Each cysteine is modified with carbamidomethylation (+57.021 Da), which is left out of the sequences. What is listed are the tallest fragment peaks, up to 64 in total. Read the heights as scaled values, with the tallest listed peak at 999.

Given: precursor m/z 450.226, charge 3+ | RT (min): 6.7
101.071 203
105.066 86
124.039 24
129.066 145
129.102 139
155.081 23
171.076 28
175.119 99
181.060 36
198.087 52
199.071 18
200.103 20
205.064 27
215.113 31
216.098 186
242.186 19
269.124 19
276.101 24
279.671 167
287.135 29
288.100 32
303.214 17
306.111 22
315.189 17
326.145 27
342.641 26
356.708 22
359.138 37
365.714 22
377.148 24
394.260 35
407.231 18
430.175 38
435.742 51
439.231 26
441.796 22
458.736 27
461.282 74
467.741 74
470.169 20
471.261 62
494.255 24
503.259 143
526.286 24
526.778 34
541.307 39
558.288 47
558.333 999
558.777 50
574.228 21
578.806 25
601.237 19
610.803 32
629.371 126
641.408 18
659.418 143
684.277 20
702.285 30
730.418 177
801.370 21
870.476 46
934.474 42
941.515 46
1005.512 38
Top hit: GASQAGM[Oxidation]TAPGTKR (confidence 0.99)
PTMs: oxidation on M7 | Chemical formula: C53H93N19O20S | Explained intensity: 80% | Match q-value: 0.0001 | Species: Homo sapiens
What each peak is: a(2) = 101.07; b(2) = 129.07; internal PG = 155.08; y(1) = 175.12; b(3)-H2O = 198.09; internal QA = 200.10; internal GM[Oxidation] = 205.06; b(3) = 216.10; internal ASQ-H2O = 269.12; internal AGM[Oxidation] = 276.10; y(5)²⁺ = 279.67; internal ASQ = 287.14; internal GM[Oxidation]T-H2O = 288.10; y(2) = 303.21; internal GM[Oxidation]T = 306.11; y(6)²⁺ = 315.19; b(4)-H2O = 326.15; y(7)-H2O²⁺ = 356.71; y(7)²⁺ = 365.71; internal AGM[Oxidation]T = 377.15; y(8)-CH4SO²⁺ = 407.23; y(9)-CH4SO²⁺ = 435.74; y(8)²⁺ = 439.23; y(9)-H2O²⁺ = 458.74; y(4) = 461.28; y(9)²⁺ = 467.74; y(10)-CH4SO²⁺ = 471.26; y(10)-H2O²⁺ = 494.26; y(10)²⁺ = 503.26; y(5)-NH3 = 541.31; y(11)-H2O²⁺ = 558.29; y(5) = 558.33; y(11)-NH3²⁺ = 558.78; y(12)-CH4SO²⁺ = 578.81; b(7)-H2O = 601.24; y(12)²⁺ = 610.80; y(6) = 629.37; b(8)-H2O = 702.29; y(7) = 730.42; y(9)-CH4SO = 870.48; y(9) = 934.47; y(10)-CH4SO = 941.52; y(10) = 1005.51

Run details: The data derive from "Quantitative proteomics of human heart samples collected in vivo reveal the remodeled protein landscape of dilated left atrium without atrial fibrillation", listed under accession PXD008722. The sample was taken from Homo sapiens. Recorded for this sample: material: right atrium biopsy; clinical group: mitral valve regurgitation; fraction: 4. Protease used: trypsin. Measured on Q Exactive (HCD).